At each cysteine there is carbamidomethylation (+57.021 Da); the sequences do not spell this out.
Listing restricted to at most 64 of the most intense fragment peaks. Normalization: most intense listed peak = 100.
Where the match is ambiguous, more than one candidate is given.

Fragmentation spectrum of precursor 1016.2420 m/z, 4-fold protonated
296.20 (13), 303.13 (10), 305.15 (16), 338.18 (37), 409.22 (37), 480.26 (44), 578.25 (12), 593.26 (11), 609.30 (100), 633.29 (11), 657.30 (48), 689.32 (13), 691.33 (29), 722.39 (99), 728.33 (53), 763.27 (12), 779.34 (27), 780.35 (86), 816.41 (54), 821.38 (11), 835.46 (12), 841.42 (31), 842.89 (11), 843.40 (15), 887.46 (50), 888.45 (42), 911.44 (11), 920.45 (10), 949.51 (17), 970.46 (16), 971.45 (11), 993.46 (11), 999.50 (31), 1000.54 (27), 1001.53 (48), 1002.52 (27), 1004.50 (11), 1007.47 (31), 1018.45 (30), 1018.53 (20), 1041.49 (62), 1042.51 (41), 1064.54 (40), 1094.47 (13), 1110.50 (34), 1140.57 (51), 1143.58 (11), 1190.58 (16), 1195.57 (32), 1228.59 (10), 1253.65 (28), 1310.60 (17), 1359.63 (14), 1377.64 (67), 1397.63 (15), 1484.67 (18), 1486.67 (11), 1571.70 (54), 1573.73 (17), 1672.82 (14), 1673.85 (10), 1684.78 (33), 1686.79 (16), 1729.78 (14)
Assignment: RVEGYEIGSEEKPVVFTTENILSSSDMDNLIEAAYR
Confidence in the match: 90%
Alternatives: -
Intensity explained: 40%; Bond coverage: 16 of 35; Source protein: Phycobilisome rod-core linker polypeptide CpcG (cpcG, P73093); Organism: Synechocystis sp.; Neutral mass: 4060.939 Da; Termini: one end was not made by the enzyme
Fragment annotation:
338.18  y2+
409.22  y3+
480.26  y4+
609.30  y5+
305.15  y5++
722.39  y6+
835.46  y7+
949.51  y8+
1064.54  y9+
1195.57  y10+
1310.60  y11+
1397.63  y12+
1484.67  y13+
1571.70  y14+
1684.78  y15+
842.89  y15++
1377.64  b12+
1672.82  b15+
1359.63  b12-H2O+
1002.52  b18-H2O++
296.20  internal PVV
843.40  y15++ isotope

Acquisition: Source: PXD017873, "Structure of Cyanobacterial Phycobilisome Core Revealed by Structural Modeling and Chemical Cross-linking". The biological source of the sample is Synechocystis sp. PCC 6803 substr. GT-S. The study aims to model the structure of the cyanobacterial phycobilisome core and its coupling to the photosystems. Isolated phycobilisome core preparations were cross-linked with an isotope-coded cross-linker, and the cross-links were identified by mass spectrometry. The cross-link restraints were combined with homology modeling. Experimental condition: treatment: BS3 chemical cross-linking. The proteins underwent trypsin digestion. Spectra were acquired on Q Exactive HF.